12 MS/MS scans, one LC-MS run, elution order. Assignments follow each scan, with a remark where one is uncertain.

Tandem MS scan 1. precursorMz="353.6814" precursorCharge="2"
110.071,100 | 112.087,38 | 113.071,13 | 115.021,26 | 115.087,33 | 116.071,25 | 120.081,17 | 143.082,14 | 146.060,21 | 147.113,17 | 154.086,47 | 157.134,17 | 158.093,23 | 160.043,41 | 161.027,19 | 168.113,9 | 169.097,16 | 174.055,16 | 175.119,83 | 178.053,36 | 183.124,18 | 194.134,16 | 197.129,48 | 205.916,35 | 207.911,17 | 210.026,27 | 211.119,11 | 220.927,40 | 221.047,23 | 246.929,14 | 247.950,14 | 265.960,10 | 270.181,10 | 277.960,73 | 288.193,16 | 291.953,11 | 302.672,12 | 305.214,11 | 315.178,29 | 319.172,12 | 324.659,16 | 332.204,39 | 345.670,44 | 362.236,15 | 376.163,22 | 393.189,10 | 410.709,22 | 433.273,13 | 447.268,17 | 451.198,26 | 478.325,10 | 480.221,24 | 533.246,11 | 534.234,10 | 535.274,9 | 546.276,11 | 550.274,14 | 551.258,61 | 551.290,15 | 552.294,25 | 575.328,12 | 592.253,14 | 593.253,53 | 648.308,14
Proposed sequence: unknown

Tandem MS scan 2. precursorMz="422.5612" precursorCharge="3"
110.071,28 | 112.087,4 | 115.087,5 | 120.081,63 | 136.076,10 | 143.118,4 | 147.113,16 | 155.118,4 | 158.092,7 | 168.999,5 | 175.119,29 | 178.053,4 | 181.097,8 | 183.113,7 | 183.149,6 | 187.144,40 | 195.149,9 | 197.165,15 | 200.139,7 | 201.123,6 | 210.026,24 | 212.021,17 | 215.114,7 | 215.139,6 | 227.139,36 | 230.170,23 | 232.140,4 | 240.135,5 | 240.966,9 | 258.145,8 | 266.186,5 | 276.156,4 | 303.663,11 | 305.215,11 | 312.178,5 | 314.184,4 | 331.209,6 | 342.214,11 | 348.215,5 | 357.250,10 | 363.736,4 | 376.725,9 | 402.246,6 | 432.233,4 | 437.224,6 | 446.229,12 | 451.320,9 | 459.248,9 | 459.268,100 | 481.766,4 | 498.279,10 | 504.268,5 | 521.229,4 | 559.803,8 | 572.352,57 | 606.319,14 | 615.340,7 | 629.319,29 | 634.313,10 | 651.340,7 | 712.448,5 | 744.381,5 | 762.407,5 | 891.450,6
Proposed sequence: no peptide assigned

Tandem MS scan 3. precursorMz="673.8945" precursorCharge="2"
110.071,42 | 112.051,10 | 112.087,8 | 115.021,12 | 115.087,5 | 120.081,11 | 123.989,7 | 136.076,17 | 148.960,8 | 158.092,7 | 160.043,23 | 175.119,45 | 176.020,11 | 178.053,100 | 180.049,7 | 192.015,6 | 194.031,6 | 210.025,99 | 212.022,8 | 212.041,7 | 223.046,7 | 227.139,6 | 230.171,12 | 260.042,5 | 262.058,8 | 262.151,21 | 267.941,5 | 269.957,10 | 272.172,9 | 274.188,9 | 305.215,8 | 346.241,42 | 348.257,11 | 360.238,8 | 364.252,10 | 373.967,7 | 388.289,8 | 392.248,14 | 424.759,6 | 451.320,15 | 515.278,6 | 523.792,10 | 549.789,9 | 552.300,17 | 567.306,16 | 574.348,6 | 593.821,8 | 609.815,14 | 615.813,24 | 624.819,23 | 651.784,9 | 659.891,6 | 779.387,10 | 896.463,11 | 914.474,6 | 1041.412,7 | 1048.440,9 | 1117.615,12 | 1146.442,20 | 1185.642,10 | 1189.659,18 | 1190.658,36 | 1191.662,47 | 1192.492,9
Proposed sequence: none found

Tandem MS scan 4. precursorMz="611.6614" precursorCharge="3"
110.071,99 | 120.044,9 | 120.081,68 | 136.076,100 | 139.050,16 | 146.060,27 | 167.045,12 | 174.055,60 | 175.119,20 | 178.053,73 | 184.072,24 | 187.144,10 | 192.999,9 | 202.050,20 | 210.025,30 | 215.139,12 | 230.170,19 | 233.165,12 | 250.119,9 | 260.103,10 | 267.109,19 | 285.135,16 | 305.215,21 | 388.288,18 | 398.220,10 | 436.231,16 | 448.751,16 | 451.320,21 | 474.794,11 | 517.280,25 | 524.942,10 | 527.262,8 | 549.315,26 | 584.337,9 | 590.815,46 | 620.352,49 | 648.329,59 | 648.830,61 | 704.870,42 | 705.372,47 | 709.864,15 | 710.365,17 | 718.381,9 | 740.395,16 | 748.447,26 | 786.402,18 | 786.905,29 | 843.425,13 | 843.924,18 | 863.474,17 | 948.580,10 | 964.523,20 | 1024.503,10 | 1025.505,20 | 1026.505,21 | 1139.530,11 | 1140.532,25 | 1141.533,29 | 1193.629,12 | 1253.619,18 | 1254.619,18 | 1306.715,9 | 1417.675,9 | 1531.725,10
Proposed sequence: unknown

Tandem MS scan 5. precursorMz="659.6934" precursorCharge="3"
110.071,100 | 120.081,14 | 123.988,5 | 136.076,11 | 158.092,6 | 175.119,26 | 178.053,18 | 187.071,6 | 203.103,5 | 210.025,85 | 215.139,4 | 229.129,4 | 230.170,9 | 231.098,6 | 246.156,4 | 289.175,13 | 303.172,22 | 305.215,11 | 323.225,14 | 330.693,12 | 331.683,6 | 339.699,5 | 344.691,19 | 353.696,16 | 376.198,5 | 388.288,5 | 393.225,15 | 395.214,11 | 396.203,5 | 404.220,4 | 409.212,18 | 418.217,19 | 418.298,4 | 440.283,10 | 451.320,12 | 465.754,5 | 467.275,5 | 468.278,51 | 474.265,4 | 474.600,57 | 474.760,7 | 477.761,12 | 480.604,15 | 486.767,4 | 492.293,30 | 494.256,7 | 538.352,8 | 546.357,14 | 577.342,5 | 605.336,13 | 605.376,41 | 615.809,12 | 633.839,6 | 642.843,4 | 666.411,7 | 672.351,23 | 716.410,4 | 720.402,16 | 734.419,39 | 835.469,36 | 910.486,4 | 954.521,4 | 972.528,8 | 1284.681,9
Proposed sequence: no confident match

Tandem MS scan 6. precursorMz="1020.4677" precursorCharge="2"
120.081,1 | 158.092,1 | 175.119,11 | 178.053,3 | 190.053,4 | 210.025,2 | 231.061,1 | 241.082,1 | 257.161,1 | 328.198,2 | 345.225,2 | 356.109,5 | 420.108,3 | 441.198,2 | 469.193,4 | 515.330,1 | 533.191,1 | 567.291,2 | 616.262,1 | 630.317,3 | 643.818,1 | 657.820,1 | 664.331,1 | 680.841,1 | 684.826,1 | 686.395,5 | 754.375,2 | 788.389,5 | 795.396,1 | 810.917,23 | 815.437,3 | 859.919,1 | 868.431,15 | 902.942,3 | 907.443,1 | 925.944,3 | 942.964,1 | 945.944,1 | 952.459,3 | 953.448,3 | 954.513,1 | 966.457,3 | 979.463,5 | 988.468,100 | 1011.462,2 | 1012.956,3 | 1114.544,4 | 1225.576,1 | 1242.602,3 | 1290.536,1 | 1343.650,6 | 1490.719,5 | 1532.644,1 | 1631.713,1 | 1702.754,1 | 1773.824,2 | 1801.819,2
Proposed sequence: [+42.0106]-M[+15.9949]DDIFTQC[+57.0215]REGNAVAVR
Assignment confidence: almost certain, 99%
Calculated monoisotopic mass: 2038.9201 Da
Assignments:
120.081,1 (imm F) | 158.092,1 (y1-NH3) | 175.119,11 (y1) | 178.053,3 (unknown) | 190.053,4 (b1) | 210.025,2 (unknown) | 231.061,1 (unknown) | 241.082,1 (b2-CH4SO) | 257.161,1 (y2-NH3) | 328.198,2 (y3-NH3) | 345.225,2 (y3) | 356.109,5 (b3-CH4SO) | 420.108,3 (b3) | 441.198,2 (unknown) | 469.193,4 (b4-CH4SO) | 515.330,1 (y5) | 533.191,1 (b4) | 567.291,2 (unknown) | 616.262,1 (b5-CH4SO) | 630.317,3 (y11²⁺) | 643.818,1 (unknown) | 657.820,1 (unknown) | 664.331,1 (unknown) | 680.841,1 (y12²⁺) | 684.826,1 (unknown) | 686.395,5 (y7) | 754.375,2 (y13²⁺) | 788.389,5 (unknown) | 795.396,1 (unknown) | 810.917,23 (y14²⁺) | 815.437,3 (y8) | 859.919,1 (y15-NH3²⁺) | 868.431,15 (y15²⁺) | 902.942,3 (unknown) | 907.443,1 (unknown) | 925.944,3 (y16²⁺) | 942.964,1 (unknown) | 945.944,1 (unknown) | 952.459,3 (unknown) | 953.448,3 (unknown) | 954.513,1 (y9-NH3) | 966.457,3 (unknown) | 979.463,5 (unknown) | 988.468,100 (parent-CH4SO²⁺) | 1011.462,2 (parent-H2O²⁺) | 1012.956,3 (unknown) | 1114.544,4 (y10-NH3) | 1225.576,1 (unknown) | 1242.602,3 (y11-NH3) | 1290.536,1 (b10-CH4SO) | 1343.650,6 (y12-NH3) | 1490.719,5 (y13-NH3) | 1532.644,1 (b13-CH4SO) | 1631.713,1 (b14-CH4SO) | 1702.754,1 (b15-CH4SO) | 1773.824,2 (unknown) | 1801.819,2 (b16-CH4SO)

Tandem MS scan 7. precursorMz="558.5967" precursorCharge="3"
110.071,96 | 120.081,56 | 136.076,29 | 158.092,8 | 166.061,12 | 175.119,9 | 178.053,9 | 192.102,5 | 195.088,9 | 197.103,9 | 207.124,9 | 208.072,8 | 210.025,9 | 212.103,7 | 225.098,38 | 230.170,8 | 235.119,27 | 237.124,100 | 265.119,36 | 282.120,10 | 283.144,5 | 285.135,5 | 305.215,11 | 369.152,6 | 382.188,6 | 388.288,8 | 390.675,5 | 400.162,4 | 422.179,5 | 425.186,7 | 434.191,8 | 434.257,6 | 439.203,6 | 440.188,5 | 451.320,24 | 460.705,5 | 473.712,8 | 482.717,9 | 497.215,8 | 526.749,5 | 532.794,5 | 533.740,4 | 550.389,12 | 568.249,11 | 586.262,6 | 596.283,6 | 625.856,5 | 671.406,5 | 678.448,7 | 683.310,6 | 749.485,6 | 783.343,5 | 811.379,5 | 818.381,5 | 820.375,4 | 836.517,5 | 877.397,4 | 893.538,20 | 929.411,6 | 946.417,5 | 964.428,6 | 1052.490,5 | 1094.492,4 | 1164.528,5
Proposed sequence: none found

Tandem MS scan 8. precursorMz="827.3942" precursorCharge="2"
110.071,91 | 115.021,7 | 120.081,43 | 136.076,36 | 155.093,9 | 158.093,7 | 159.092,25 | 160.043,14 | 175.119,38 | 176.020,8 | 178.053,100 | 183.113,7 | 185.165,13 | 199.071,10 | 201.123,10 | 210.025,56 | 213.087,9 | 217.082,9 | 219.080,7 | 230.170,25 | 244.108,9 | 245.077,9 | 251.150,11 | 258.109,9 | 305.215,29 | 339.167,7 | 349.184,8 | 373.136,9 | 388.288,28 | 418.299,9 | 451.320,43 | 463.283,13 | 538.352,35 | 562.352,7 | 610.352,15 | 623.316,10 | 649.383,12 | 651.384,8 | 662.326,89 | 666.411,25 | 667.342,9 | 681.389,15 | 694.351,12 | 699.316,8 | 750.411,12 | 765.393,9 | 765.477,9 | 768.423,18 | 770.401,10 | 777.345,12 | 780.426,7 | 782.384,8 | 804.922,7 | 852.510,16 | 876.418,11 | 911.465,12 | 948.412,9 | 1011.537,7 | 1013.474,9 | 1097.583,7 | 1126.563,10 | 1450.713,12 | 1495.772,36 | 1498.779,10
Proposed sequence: unknown

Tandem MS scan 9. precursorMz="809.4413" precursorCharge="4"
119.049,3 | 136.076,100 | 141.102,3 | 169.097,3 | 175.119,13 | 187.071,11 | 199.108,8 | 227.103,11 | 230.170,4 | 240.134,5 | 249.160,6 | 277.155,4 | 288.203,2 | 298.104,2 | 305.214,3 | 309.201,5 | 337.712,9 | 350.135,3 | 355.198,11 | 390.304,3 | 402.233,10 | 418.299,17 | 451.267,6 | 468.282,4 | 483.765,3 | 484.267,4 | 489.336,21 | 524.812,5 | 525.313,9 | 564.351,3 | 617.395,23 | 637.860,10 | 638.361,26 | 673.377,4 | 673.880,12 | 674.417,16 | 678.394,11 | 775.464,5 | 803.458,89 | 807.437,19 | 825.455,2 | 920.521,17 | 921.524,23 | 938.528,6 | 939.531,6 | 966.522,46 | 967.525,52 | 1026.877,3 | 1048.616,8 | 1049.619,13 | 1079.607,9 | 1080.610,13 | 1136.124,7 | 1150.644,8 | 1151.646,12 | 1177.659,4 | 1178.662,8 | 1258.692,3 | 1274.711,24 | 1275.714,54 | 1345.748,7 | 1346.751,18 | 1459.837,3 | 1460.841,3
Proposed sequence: no reliable match

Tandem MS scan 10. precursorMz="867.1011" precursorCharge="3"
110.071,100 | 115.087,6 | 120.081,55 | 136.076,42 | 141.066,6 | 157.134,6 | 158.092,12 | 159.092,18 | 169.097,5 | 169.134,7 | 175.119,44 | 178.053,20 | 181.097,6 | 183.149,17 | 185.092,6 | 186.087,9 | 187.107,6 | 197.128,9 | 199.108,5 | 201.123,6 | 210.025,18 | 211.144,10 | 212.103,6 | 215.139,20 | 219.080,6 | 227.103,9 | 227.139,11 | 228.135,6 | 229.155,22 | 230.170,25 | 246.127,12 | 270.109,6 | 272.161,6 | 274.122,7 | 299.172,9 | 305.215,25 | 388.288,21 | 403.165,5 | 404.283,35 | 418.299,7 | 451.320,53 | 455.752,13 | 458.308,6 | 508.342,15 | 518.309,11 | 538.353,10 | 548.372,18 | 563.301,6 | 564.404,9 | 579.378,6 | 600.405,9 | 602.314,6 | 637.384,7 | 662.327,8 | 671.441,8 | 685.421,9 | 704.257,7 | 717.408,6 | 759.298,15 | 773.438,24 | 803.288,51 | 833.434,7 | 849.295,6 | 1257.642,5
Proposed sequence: [+304.2071]-EDNGLSLTC[+57.0215]EAFSDAFSK[+304.2071]
Assignment confidence: about even, 45%
Next best: anything else, about even, 55%
Assignments:
110.071,100 (unknown) | 115.087,6 (unknown) | 120.081,55 (imm F) | 136.076,42 (unknown) | 141.066,6 (unknown) | 157.134,6 (unknown) | 158.092,12 (unknown) | 159.092,18 (unknown) | 169.097,5 (unknown) | 169.134,7 (unknown) | 175.119,44 (unknown) | 178.053,20 (unknown) | 181.097,6 (unknown) | 183.149,17 (unknown) | 185.092,6 (unknown) | 186.087,9 (unknown) | 187.107,6 (unknown) | 197.128,9 (unknown) | 199.108,5 (unknown) | 201.123,6 (unknown) | 210.025,18 (unknown) | 211.144,10 (unknown) | 212.103,6 (unknown) | 215.139,20 (unknown) | 219.080,6 (unknown) | 227.103,9 (unknown) | 227.139,11 (unknown) | 228.135,6 (unknown) | 229.155,22 (unknown) | 230.170,25 (unknown) | 246.127,12 (unknown) | 270.109,6 (unknown) | 272.161,6 (unknown) | 274.122,7 (unknown) | 299.172,9 (unknown) | 305.215,25 (tag ion) | 388.288,21 (unknown) | 403.165,5 (unknown) | 404.283,35 (unknown) | 418.299,7 (unknown) | 451.320,53 (y1) | 455.752,13 (unknown) | 458.308,6 (unknown) | 508.342,15 (unknown) | 518.309,11 (unknown) | 538.353,10 (y2) | 548.372,18 (unknown) | 563.301,6 (unknown) | 564.404,9 (unknown) | 579.378,6 (unknown) | 600.405,9 (unknown) | 602.314,6 (unknown) | 637.384,7 (unknown) | 662.327,8 (unknown) | 671.441,8 (unknown) | 685.421,9 (y3) | 704.257,7 (unknown) | 717.408,6 (unknown) | 759.298,15 (unknown) | 773.438,24 (unknown) | 803.288,51 (unknown) | 833.434,7 (b5) | 849.295,6 (unknown) | 1257.642,5 (unknown)

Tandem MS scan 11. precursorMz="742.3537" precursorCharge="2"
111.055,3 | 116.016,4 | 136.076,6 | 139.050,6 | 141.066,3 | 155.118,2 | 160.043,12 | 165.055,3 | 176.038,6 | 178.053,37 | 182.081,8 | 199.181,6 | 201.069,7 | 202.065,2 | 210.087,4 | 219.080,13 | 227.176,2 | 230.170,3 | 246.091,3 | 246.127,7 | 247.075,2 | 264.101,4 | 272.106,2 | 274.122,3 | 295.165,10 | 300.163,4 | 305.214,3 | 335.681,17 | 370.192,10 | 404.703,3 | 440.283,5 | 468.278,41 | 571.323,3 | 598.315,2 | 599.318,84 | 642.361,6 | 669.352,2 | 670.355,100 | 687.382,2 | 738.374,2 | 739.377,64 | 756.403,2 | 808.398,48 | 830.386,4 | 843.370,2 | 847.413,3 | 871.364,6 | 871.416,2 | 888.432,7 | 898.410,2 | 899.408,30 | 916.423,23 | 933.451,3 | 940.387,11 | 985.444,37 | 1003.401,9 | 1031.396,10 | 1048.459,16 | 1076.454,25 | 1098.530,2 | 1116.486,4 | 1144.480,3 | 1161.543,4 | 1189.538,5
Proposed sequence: not identified

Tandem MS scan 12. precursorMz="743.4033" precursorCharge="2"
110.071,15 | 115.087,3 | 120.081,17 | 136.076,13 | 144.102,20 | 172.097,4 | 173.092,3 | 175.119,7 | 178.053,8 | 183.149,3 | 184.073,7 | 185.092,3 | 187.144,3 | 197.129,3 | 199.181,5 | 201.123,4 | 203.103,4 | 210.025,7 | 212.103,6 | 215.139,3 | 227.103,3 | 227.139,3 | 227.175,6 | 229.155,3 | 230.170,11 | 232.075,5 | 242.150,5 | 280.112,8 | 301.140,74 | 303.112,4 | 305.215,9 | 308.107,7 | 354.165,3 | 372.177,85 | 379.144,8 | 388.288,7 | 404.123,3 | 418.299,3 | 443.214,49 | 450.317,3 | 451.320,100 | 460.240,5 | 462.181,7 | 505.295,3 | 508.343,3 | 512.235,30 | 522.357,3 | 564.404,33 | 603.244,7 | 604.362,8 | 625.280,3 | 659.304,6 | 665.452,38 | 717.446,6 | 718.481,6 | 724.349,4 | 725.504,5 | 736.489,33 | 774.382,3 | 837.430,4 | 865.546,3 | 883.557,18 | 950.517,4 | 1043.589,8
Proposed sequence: unassigned

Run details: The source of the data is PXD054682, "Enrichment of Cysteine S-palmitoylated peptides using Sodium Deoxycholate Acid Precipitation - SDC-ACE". The study covers Acyrthosiphon pisum and Mus musculus. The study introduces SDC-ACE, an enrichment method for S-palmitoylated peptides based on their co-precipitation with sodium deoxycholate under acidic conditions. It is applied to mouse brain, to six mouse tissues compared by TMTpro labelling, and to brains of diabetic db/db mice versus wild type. Carbonate membrane enrichment, NEM blocking of free cysteines, Lys-C/trypsin digestion, TMTpro labelling, SDC acid precipitation, DTT de-palmitoylation and iodoacetamide alkylation, high-pH RP fractionation into 20 fractions; nanoLC C18, Orbitrap Exploris 480, HCD. Sample details: material: tissue membrane protein fraction (pooled TMT mix of six tissues); tmt channels: kidney, heart, brain, liver, brown adipose tissue, white adipose tissue (2 replicates each), tissue mixture; extract: SDC-ACE enriched de-palmitoylated peptides; method: TMTpro labelling, high pH RP fractionation, Orbitrap Exploris 480, HCD; fraction: high pH fraction 05. Enzyme used for proteolysis: trypsin. MS/MS fragmentation: HCD.